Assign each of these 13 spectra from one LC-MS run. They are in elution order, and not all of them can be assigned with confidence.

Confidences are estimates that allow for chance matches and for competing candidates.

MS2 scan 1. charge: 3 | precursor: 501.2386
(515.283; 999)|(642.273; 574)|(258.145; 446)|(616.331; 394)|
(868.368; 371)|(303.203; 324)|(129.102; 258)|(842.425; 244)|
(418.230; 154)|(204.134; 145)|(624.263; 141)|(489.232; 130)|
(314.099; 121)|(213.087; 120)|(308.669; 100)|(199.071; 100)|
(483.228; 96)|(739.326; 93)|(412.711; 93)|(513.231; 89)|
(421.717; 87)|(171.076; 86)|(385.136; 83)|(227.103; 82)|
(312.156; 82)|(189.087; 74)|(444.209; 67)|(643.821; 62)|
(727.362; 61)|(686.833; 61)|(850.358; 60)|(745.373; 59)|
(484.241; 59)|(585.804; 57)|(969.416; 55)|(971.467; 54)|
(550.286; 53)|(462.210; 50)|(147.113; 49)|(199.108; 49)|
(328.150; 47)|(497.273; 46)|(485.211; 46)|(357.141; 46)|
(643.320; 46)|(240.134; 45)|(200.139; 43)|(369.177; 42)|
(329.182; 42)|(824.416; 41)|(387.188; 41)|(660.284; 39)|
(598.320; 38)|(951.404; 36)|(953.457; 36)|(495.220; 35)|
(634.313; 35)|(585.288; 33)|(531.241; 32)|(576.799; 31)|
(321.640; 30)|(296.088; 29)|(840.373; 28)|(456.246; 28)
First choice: ESDAKEPETPDVGK (confident, 99%)
Modified residues: none
Precursor error: -0.3 ppm
Peak annotations: y5 at 515.28, b6-H2O at 642.27, y5 2+ at 258.15, y6 at 616.33, b8-H2O at 868.37, y3 at 303.20, y1-H2O at 129.10, y8 at 842.43, y4 at 418.23, y2 at 204.13, b3-H2O at 314.10, int(PD) at 213.09, y6 2+ at 308.67, b2-H2O at 199.07, b7-H2O at 739.33, y8-H2O 2+ at 412.71, b5-H2O at 513.23, y8 2+ at 421.72, b4-H2O at 385.14, int(EP) at 227.10, int(PDV) at 312.16, a2 at 189.09, int(DAKE) at 444.21, y12 2+ M+1 at 643.82, y7-H2O at 727.36, y13 2+ at 686.83, y7 at 745.37, int(KEPE) at 484.24, y11 2+ at 585.80, b9-H2O at 969.42, y9 at 971.47, y10 2+ at 550.29, y1 at 147.11, int(TP) at 199.11, int(PET) at 328.15, y5-H2O at 497.27, b9-H2O 2+ at 485.21, y12 2+ at 643.32, int(AK) at 200.14, int(PDVG) at 369.18, int(AKE) at 329.18, y8-H2O at 824.42, b6 at 660.28, y6-H2O at 598.32, y9-H2O at 953.46, y12-H2O 2+ at 634.31, b5 at 531.24, y11-H2O 2+ at 576.80, b6-H2O 2+ at 321.64

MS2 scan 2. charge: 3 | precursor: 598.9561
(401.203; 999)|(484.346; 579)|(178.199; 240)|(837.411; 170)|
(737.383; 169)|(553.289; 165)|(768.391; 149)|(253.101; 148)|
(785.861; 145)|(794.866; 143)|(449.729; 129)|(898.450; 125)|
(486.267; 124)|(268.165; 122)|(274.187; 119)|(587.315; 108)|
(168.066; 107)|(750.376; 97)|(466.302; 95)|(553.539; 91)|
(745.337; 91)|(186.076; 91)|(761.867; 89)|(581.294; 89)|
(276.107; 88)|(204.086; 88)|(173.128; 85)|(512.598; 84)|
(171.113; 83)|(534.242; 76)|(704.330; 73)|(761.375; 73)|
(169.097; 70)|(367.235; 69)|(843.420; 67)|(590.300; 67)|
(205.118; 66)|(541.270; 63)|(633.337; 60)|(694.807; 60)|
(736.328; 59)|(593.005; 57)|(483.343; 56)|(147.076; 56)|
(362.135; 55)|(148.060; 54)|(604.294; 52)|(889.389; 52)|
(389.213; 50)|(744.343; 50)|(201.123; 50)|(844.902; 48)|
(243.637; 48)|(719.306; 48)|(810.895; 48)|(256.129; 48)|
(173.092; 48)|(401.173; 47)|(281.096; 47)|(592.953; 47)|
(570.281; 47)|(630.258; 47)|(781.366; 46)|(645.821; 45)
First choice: SSVANHGVDASHMINGAK (tentative, 60%)
Peak annotations: y15 2+ at 761.38, y6 at 633.34, a2 at 147.08, y4 at 389.21, y2-NH3 at 201.12, y16 2+ at 810.90, b3-H2O at 256.13, precursor-H2O 3+ at 592.95

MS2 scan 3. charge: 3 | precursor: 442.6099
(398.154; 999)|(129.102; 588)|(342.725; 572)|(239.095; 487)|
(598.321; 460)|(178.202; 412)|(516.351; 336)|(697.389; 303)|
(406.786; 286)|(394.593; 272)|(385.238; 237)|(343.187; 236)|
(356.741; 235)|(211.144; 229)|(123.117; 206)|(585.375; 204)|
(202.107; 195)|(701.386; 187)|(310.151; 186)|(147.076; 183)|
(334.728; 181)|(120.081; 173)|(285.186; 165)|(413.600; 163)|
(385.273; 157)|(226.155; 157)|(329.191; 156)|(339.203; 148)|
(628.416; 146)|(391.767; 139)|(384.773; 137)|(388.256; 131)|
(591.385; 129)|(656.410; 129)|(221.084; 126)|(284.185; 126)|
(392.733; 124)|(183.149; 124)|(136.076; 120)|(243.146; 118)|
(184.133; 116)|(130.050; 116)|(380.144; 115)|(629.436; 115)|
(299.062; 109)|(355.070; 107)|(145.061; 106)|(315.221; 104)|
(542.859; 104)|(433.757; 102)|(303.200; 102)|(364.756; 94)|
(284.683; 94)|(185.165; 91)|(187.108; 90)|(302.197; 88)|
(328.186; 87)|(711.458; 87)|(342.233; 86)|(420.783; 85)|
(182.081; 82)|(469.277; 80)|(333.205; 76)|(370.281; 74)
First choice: SGPKVEVLKKLQ (confident, 99%)
Modified residues: none
Precursor error: +0.0 ppm
Peak annotations: b6 at 598.32, y4 at 516.35, b7 at 697.39, y10 3+ at 394.59, y1 at 147.08, y11 3+ at 413.60, y3 at 388.26, y10 2+ at 591.39, y1-NH3 at 130.05, y5 at 629.44, b2 at 145.06, y5 2+ at 315.22, y9 2+ at 542.86, y6 2+ at 364.76, b5 at 469.28

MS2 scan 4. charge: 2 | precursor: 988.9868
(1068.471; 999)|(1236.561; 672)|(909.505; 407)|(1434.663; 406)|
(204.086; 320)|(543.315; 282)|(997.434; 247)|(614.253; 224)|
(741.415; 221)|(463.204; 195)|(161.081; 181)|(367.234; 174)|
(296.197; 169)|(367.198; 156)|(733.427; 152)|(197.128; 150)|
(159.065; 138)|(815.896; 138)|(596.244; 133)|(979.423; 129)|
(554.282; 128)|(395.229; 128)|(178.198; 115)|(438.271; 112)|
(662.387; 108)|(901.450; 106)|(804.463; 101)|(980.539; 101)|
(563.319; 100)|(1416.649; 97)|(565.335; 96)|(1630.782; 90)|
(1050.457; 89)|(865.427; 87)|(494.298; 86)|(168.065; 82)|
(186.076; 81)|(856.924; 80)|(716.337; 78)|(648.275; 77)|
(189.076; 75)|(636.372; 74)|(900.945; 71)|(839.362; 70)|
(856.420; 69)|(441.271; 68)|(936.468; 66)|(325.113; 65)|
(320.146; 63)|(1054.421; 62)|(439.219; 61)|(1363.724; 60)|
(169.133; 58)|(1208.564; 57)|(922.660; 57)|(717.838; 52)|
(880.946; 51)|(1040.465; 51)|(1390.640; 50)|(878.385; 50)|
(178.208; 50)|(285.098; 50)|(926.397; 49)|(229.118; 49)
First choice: NSSHSTPQSAAPAPTPVVAAS (confident, 99%)
Modified residues: none
Precursor error: -0.4 ppm
Peak annotations: b11 at 1068.47, b13 at 1236.56, y10 at 909.51, b15 at 1434.66, y6 at 543.32, b10 at 997.43, b6 at 614.25, y8 at 741.42, int(PVVA) at 367.23, int(PVV) at 296.20, int(PAPT) at 367.20, int(PV) at 197.13, b17 2+ at 815.90, b6-H2O at 596.24, b10-H2O at 979.42, int(PTPV) at 395.23, int(PVVAA) at 438.27, b19 2+ M+1 at 901.45, y11 at 980.54, int(PAPTPV) at 563.32, b15-H2O at 1416.65, int(PTPVVA) at 565.34, b17 at 1630.78, b11-H2O at 1050.46, b18 2+ at 865.43, int(PTPVV) at 494.30, b18-NH3 2+ at 856.92, b19 2+ at 900.95, b8 at 839.36, b18-H2O 2+ at 856.42, b20 2+ at 936.47, y15 at 1363.72, int(PV-CO) at 169.13, a13 at 1208.56, b15 2+ at 717.84, b9 at 926.40

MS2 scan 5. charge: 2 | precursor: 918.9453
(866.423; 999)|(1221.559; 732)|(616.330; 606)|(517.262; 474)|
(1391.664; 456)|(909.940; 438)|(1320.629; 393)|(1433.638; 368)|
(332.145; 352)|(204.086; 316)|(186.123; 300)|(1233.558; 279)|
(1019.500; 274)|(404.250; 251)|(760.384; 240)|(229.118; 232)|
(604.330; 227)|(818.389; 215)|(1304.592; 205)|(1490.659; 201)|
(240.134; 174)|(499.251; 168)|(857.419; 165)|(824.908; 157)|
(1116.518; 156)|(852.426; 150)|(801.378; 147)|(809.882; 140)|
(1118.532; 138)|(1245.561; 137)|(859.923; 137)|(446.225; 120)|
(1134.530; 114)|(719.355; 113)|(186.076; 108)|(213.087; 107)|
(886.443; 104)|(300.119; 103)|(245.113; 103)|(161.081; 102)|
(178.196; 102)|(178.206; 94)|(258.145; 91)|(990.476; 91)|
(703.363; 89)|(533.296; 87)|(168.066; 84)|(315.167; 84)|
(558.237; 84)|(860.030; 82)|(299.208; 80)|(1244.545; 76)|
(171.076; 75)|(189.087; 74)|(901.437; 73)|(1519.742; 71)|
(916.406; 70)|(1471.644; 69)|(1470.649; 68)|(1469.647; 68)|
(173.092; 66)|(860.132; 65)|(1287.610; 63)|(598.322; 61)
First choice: STEKAVSDTAQDAEGKLS (confident, 99%)
Modified residues: none
Precursor error: +0.6 ppm
Peak annotations: b17 2+ at 866.42, y12 at 1221.56, b6 at 616.33, b5 at 517.26, y14 at 1391.66, precursor-H2O 2+ at 909.94, y13 at 1320.63, b14 at 1433.64, int(GK) at 186.12, b12 at 1233.56, y10 at 1019.50, y4 at 404.25, y15 2+ at 760.38, y6 at 604.33, b8 at 818.39, b13 at 1304.59, b15 at 1490.66, int(EK-H2O) at 240.13, b5-H2O at 499.25, b17-H2O 2+ at 857.42, y16 2+ at 824.91, y11-H2O at 1116.52, b16 2+ at 809.88, b11 at 1118.53, b4 at 446.23, y11 at 1134.53, y7 at 719.36, b3-H2O at 300.12, int(EK) at 258.15, b10 at 990.48, b7 at 703.36, y5 at 533.30, int(EGK) at 315.17, int(KAV) at 299.21, b2-H2O at 171.08, b2 at 189.09, int(TA) at 173.09, b6-H2O at 598.32

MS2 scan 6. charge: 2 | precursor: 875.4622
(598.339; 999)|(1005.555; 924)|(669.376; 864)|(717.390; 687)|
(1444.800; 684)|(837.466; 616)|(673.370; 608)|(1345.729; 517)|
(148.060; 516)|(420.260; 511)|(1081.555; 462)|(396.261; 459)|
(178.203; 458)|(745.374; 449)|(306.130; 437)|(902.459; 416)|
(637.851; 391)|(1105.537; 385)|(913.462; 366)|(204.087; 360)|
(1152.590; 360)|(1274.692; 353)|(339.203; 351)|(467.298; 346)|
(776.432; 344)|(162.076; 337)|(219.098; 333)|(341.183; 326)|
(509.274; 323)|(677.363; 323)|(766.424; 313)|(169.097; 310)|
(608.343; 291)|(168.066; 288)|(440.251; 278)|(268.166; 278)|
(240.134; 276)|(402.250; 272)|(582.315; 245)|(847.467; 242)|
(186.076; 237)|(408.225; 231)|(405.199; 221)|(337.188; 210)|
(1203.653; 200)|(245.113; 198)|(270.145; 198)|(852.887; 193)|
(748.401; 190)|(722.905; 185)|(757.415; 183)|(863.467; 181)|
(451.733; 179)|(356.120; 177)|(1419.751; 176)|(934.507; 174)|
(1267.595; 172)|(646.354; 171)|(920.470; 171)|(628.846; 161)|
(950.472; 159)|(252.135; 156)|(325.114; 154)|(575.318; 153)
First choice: AMKPAVAPAPAPTAAVSAE (confident, 99%)
Modified residues: none
Precursor error: -1.9 ppm
Peak annotations: b6 at 598.34, b11 at 1005.56, b7 at 669.38, b16 at 1444.80, b9 at 837.47, b15 2+ at 673.37, b15 at 1345.73, y1 at 148.06, y12 at 1081.56, int(KPAV) at 396.26, y8 at 745.37, y3 at 306.13, b14 2+ at 637.85, y10 at 913.46, y13 at 1152.59, b14 at 1274.69, int(PAVA) at 339.20, y2 at 219.10, int(APTA) at 341.18, int(PAPTAA) at 509.27, b8 at 766.42, int(PA) at 169.10, int(PTAAV) at 440.25, int(PAV) at 268.17, int(APA) at 240.13, y4 at 405.20, int(APAP) at 337.19, b13 at 1203.65, int(APT) at 270.15, b16 2+ at 722.91, b17-H2O 2+ at 757.42, y16 at 1419.75, b14-H2O 2+ at 628.85, int(APT-H2O) at 252.14

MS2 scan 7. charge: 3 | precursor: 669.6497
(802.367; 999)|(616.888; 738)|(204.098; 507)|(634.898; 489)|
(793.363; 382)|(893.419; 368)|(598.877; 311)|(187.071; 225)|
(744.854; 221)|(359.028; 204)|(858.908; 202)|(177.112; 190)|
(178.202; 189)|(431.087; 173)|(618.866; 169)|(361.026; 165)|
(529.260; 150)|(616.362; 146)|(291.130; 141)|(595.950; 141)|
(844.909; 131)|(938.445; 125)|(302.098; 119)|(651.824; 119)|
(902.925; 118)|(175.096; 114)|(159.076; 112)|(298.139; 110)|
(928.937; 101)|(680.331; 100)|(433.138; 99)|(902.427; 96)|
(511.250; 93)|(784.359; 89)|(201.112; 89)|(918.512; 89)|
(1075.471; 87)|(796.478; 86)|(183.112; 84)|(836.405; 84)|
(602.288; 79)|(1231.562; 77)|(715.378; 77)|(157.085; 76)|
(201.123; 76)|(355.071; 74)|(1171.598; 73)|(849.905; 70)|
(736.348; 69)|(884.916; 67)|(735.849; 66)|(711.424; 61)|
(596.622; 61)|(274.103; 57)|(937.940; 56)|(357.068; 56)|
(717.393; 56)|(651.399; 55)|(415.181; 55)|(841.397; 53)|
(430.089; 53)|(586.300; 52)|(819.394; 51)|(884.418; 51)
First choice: EDKGVGKTLQDMGEDLSAN (confident, 99%)
Modified residues: none
Precursor error: +0.5 ppm
Peak annotations: b15 2+ at 802.37, y2 at 204.10, b15-H2O 2+ at 793.36, b17-H2O 2+ at 893.42, y2-NH3 at 187.07, b14 2+ at 744.85, b16 2+ at 858.91, b5 at 529.26, y3 at 291.13, b18 2+ M+1 at 938.45, int(GED) at 302.10, b12 2+ at 651.82, b17 2+ M+1 at 902.93, int(SA) at 159.08, b18-H2O 2+ at 928.94, b13 2+ at 680.33, int(DMGE) at 433.14, b17 2+ at 902.43, b5-H2O at 511.25, int(LS-H2O) at 183.11, int(LS) at 201.12, b11 at 1171.60, b16-H2O 2+ at 849.91, b14-NH3 2+ at 736.35, b14-H2O 2+ at 735.85, y3-NH3 at 274.10, b18 2+ at 937.94, int(GEDL) at 415.18, b11 2+ at 586.30

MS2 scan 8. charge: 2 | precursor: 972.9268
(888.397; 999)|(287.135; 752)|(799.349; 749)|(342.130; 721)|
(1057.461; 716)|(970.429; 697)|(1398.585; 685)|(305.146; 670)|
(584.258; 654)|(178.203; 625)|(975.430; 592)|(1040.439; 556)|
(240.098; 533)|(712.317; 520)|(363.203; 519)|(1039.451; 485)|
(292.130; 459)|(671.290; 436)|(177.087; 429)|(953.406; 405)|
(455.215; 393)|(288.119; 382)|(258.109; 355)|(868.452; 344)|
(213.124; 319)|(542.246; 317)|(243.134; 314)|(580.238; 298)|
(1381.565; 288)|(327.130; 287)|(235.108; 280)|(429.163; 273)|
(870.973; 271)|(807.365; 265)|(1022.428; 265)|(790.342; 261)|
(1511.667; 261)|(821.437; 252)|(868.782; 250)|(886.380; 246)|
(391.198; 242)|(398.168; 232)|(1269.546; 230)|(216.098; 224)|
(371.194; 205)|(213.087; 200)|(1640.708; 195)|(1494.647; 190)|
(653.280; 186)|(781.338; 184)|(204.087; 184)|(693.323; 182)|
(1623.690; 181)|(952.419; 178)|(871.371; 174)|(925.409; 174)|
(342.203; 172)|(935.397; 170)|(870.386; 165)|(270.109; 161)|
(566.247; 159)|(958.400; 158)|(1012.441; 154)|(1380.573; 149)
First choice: YAGVSTNNYSPDELEQSA (confident, 99%)
Modified residues: none
Precursor error: +0.3 ppm
Peak annotations: y8 at 888.40, y3-H2O at 287.14, int(PDE) at 342.13, b10 at 1057.46, b9 at 970.43, b13 at 1398.59, y3 at 305.15, int(PDELE) at 584.26, y9 at 975.43, b10-NH3 at 1040.44, int(EQ-H2O) at 240.10, int(PDELEQ) at 712.32, a4 at 363.20, b10-H2O at 1039.45, b3 at 292.13, y2 at 177.09, b9-NH3 at 953.41, int(PDEL) at 455.22, y3-NH3 at 288.12, int(EQ) at 258.11, int(EL) at 243.13, b13-NH3 at 1381.57, b2 at 235.11, int(SPDE) at 429.16, b8 at 807.37, b8-NH3 at 790.34, b14 at 1511.67, b4 at 391.20, b12 at 1269.55, int(TN) at 216.10, int(LEQ) at 371.19, int(PD) at 213.09, b15 at 1640.71, b14-NH3 at 1494.65, b7 at 693.32, b15-NH3 at 1623.69, b9-H2O at 952.42, y8-NH3 at 871.37, y8-H2O at 870.39, y9-NH3 at 958.40, b13-H2O at 1380.57

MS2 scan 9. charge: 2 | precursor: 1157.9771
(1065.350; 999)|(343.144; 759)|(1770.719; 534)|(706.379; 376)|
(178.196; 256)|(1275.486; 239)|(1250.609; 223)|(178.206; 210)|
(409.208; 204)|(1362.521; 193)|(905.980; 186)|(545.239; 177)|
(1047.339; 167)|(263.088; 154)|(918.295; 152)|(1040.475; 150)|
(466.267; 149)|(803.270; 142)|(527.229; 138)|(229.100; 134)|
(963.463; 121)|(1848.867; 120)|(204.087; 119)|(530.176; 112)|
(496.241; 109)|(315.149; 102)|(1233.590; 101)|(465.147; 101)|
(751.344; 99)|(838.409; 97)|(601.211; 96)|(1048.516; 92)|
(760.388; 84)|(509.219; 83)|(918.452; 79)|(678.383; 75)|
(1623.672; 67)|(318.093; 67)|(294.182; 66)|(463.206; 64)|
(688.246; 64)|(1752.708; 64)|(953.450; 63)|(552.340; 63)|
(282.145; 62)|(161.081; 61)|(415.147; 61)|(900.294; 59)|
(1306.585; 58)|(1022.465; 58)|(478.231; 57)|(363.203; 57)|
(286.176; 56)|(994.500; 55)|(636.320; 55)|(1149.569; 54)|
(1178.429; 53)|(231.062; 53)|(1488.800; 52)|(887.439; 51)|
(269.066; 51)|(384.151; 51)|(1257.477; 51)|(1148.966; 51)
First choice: TTPMNPPVDSPLPDSDDASDDE (fairly confident, 90%)
Modified residues: none
Precursor error: -1.5 ppm
Peak annotations: y10 at 1065.35, int(PMN) at 343.14, y17 at 1770.72, y12 at 1275.49, b12 at 1250.61, int(PPVD) at 409.21, y13 at 1362.52, b5 at 545.24, y10-H2O at 1047.34, y2 at 263.09, b10 at 1040.48, b5-H2O at 527.23, int(PM) at 229.10, int(PDSDD) at 530.18, int(PPVDS) at 496.24, b12-NH3 at 1233.59, y4 at 465.15, b8 at 838.41, int(PDSDDA) at 601.21, int(DSD) at 318.09, int(PPV) at 294.18, y17-H2O at 1752.71, b9 at 953.45, b3-H2O at 282.15, int(PDSD) at 415.15, b10-H2O at 1022.47, int(PMNPPV) at 636.32, y11 at 1178.43, int(DD) at 231.06, y12-H2O at 1257.48, precursor-H2O 2+ at 1148.97

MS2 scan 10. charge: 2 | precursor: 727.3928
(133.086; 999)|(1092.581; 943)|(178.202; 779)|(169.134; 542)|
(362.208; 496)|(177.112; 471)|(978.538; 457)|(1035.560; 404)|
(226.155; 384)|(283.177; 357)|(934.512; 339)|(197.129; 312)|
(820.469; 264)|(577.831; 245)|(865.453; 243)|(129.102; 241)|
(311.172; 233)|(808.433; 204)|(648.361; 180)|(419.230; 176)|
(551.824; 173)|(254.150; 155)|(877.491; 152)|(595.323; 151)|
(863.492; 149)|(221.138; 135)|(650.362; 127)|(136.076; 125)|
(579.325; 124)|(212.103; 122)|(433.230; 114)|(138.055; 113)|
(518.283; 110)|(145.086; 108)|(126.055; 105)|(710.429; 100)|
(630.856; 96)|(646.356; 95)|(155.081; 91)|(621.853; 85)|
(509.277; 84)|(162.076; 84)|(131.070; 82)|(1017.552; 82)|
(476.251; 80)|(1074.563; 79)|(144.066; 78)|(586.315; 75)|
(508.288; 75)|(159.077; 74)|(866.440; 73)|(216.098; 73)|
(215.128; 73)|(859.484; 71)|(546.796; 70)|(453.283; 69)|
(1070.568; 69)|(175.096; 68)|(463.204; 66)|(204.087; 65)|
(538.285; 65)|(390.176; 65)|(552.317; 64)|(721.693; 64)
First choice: SAPKPNAAAGLGGPVF (confident, 99%)
Modified residues: none
Precursor error: -1.0 ppm
Peak annotations: b13 at 1092.58, y3 at 362.21, b11 at 978.54, b12 at 1035.56, b10 at 865.45, int(GGPV) at 311.17, b9 at 808.43, y14 2+ at 648.36, y4 at 419.23, int(GPV) at 254.15, b6 at 595.32, int(PKPNAA) at 579.33, int(GGP) at 212.10, b10 2+ at 433.23, b12 2+ at 518.28, y7 at 646.36, b12-H2O 2+ at 509.28, b12-H2O at 1017.55, y5 at 476.25, b13-H2O at 1074.56, b14-H2O 2+ at 586.32, int(PKPNA) at 508.29, b2 at 159.08, b13 2+ at 546.80, y12 at 1070.57, b13-NH3 2+ at 538.29

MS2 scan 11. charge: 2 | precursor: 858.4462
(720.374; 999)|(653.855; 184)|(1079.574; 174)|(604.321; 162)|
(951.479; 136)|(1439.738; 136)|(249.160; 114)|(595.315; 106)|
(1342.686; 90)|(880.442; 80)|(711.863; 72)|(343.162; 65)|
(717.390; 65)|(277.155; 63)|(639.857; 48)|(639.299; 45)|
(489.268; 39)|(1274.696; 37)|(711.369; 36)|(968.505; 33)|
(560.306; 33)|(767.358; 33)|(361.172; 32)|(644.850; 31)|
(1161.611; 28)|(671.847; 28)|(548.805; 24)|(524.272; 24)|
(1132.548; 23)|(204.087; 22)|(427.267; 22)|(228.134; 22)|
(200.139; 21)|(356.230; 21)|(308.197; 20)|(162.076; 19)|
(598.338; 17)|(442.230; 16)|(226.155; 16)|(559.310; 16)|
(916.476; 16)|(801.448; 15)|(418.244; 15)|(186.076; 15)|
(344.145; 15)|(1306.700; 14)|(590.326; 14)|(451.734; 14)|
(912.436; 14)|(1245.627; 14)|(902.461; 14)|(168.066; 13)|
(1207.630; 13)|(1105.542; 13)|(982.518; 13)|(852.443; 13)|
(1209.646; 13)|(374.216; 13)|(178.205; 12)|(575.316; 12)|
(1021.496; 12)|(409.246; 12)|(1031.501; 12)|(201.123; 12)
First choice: YLPPLTDDQIAKQVD (confident, 99%)
Modified residues: none
Precursor error: +0.0 ppm
Peak annotations: y13 2+ at 720.37, y13 at 1439.74, a2 at 249.16, y12 at 1342.69, y13-NH3 2+ at 711.86, y3-H2O at 343.16, b2 at 277.16, int(PPLTDD) at 639.30, y4 at 489.27, y13-H2O 2+ at 711.37, y5 at 560.31, y3 at 361.17, y12 2+ at 671.85, int(PPLTD) at 524.27, y10 at 1132.55, int(AKQV) at 427.27, int(QV) at 228.13, int(AK) at 200.14, int(KQV) at 356.23, int(LPP) at 308.20, y8 at 916.48, y7 at 801.45, y3-NH3 at 344.15, y11 at 1245.63, int(PPLT) at 409.25, y9 at 1031.50

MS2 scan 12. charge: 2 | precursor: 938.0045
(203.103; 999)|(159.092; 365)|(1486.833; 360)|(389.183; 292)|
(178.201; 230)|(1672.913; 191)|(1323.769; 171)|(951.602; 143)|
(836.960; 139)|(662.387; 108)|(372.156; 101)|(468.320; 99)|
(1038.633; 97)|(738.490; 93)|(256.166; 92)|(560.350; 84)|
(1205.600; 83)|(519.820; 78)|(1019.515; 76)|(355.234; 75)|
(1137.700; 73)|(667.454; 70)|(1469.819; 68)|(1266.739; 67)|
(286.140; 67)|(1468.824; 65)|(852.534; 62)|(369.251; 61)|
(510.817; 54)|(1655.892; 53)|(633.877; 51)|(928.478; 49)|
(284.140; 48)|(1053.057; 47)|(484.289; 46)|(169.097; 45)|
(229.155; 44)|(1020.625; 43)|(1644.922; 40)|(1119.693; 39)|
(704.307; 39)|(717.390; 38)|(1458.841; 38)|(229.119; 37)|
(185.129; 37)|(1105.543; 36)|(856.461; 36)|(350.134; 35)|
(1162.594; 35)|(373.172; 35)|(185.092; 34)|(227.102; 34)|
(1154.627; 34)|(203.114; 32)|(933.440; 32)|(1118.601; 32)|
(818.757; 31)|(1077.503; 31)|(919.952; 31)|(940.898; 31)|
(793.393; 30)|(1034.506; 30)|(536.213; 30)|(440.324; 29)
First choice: IAALVKAANVSVEGYWPS (confident, 99%)
Modified residues: none
Precursor error: +0.3 ppm
Peak annotations: y2 at 203.10, immonium W at 159.09, b15 at 1486.83, y3 at 389.18, b16 at 1672.91, b14 at 1323.77, b10 at 951.60, b16 2+ at 836.96, b14 2+ at 662.39, b5 at 468.32, b11 at 1038.63, b8 at 738.49, b3 at 256.17, b12-H2O 2+ at 560.35, b11 2+ at 519.82, int(AALV) at 355.23, b12 at 1137.70, b7 at 667.45, b15-H2O M+1 at 1469.82, b13 at 1266.74, int(VEG) at 286.14, b15-H2O at 1468.82, b9 at 852.53, b4 at 369.25, b11-H2O 2+ at 510.82, b16-NH3 at 1655.89, b13 2+ at 633.88, int(WP) at 284.14, b11-H2O at 1020.63, a16 at 1644.92, b12-H2O at 1119.69, a15 at 1458.84, int(VE) at 229.12, b2 at 185.13, int(EGY) at 350.13, int(SVEG) at 373.17, y2-H2O at 185.09, int(EGYW) at 536.21, a5 at 440.32

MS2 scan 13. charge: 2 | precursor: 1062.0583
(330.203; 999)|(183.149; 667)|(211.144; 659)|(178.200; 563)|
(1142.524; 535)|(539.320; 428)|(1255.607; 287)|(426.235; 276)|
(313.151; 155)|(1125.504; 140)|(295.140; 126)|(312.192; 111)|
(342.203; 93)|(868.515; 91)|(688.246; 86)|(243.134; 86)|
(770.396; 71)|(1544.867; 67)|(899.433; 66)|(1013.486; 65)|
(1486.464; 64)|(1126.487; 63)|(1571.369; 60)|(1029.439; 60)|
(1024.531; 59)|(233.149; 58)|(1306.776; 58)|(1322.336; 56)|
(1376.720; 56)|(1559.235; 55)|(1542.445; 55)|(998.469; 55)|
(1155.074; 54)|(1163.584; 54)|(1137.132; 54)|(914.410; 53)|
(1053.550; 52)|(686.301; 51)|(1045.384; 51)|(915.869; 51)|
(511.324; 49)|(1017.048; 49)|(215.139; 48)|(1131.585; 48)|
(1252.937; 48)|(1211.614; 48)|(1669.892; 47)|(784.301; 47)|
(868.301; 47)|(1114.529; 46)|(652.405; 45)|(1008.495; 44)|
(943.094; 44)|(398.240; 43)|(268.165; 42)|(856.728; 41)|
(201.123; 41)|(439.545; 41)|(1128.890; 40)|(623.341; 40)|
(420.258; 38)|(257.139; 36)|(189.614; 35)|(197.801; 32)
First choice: IEVIDAEENEIPSQLIPIT (confident, 99%)
Modified residues: none
Precursor error: -1.2 ppm
Peak annotations: y3 at 330.20, b10 at 1142.52, int(PSQLI) at 539.32, b11 at 1255.61, int(IPSQ) at 426.24, int(PSQ) at 313.15, b10-NH3 at 1125.50, int(PSQ-H2O) at 295.14, y3-H2O at 312.19, b3 at 342.20, y8 at 868.52, b2 at 243.13, b7 at 770.40, b8 at 899.43, b9 at 1013.49, y2 at 233.15, precursor-NH3 2+ at 1053.55, a2 at 215.14, a10 at 1114.53, b6-H2O at 623.34

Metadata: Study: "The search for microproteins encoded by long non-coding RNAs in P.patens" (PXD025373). Taxonomy: Physcomitrium patens. Recorded for this sample: material: gametophore; extract: endogenous peptides. The experiment did not involve protease digestion of the sample. Instrument used: Q Exactive HF. Fragmentation used: HCD.